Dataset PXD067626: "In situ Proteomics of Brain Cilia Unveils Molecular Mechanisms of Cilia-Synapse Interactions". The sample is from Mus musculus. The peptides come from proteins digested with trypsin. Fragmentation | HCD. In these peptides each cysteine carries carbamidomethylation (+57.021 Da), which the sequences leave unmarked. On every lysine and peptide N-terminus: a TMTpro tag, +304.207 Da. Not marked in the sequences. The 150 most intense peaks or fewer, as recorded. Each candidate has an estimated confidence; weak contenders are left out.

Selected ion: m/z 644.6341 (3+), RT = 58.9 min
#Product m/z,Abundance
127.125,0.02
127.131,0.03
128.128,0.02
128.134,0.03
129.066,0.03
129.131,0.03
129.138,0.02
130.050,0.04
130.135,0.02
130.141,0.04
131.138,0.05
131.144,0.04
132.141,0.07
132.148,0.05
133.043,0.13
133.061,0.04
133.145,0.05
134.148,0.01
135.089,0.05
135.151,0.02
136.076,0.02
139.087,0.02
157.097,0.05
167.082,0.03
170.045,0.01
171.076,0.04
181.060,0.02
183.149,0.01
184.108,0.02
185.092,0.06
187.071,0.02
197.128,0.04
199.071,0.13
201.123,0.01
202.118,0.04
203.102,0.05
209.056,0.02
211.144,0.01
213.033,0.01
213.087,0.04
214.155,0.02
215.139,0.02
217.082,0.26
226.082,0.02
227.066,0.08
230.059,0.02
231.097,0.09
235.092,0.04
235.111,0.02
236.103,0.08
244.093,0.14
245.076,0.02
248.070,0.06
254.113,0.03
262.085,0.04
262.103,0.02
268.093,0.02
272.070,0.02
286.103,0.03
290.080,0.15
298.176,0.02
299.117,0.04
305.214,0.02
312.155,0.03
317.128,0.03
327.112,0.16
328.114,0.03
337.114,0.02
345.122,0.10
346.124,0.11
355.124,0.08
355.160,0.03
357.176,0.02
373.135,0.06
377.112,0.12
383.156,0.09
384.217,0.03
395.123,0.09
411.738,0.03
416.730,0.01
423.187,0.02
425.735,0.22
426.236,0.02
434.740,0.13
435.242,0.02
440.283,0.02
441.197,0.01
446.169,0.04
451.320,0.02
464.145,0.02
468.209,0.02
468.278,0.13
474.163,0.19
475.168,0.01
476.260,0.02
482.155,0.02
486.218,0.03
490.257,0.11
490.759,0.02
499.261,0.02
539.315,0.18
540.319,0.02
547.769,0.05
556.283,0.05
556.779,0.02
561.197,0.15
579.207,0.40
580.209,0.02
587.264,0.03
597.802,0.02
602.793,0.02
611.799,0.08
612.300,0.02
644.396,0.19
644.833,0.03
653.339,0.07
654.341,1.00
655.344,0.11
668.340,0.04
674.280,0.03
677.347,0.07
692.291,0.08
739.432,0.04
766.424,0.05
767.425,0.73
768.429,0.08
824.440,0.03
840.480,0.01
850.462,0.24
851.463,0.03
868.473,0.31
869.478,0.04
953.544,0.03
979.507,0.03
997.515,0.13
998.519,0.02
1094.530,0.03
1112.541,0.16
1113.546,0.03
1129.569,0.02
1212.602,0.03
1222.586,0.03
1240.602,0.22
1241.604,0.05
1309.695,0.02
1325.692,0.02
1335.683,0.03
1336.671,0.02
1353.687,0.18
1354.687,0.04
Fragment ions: 654.341 -> b(3), 767.425 -> b(4), 579.207 -> y(5), 868.473 -> b(5), 217.082 -> y(2)-H2O, 850.462 -> b(5)-H2O, 1240.602 -> b(8), 474.163 -> int PSCE, 1353.687 -> b(9), 539.315 -> b(2), 327.112 -> int PSC-H2O, 1112.541 -> b(7), 561.197 -> y(5)-H2O, 290.080 -> int CE, 244.093 -> int DQ, 997.515 -> b(6), 468.278 -> b(1), 133.043 -> C(cam) immonium, 377.112 -> y(3)-H2O, 655.344 -> b(3) 13C, 346.124 -> int TED, 345.122 -> int PSC, 231.097 -> int TE, 395.123 -> y(3), 227.066 -> int ED-H2O, 355.124 -> int EDQ-H2O, 768.429 -> b(4) 13C, 692.291 -> y(6), 132.141 -> tag reporter, 185.092 -> int PS, 373.135 -> int EDQ, 248.070 -> int SC, 1241.604 -> b(8) 13C, 132.148 -> tag reporter, 203.102 -> int TE-CO, 157.097 -> int PS-CO, 133.145 -> tag reporter, 131.138 -> tag reporter, 262.085 -> int CE-CO, 197.128 -> int LT-H2O, 131.144 -> tag reporter, 739.432 -> a(4), 213.087 -> int TE-H2O, 869.478 -> b(5) 13C, 1354.687 -> b(9) 13C, 130.141 -> tag reporter, 235.092 -> y(2), 851.463 -> b(5)-H2O 13C, 1113.546 -> b(7) 13C, 129.131 -> tag reporter, 979.507 -> b(6)-H2O, 1222.586 -> b(8)-H2O, 127.131 -> tag reporter, 128.134 -> tag reporter, 486.218 -> int EDQL, 1335.683 -> b(9)-H2O, 674.280 -> y(6)-H2O, 167.082 -> int PS-H2O, 1212.602 -> a(8), 1094.530 -> b(7)-H2O, 328.114 -> int TED-H2O, 245.076 -> int ED, 580.209 -> y(5) 13C, 130.135 -> tag reporter, 482.155 -> y(4), 464.145 -> y(4)-H2O, 998.519 -> b(6) 13C, 187.071 -> int AD, 127.125 -> tag reporter, 1325.692 -> a(9), 540.319 -> b(2) 13C, 128.128 -> tag reporter, 129.138 -> tag reporter, 440.283 -> a(1), 305.214 -> cleaved tag, 135.151 -> tag reporter, 230.059 -> int SC-H2O, 298.176 -> int LPS, 215.139 -> int LT, 426.236 -> int QLPS, 272.070 -> int CE-H2O, 357.176 -> int DQL, 136.076 -> Y immonium, 211.144 -> int LP, 134.148 -> tag reporter, 840.480 -> a(5), 183.149 -> int LP-CO, 475.168 -> int PSCE 13C
Likeliest peptide: YADLTEDQLPSCES
Assignment confidence: very high, 99%
PTMs: only the fixed ones | Elemental formula: C75[13C]7H127N17[15N]2O32S | Mass error: +0.7 ppm | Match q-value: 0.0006 | From protein: Phosphoglycerate mutase 1 (Pgam1, Q9DBJ1) | Protein positions: 142-155 | Species: Mus musculus | Neutral mass: 1930.880 Da | Residues the ladder does not order: E13-S14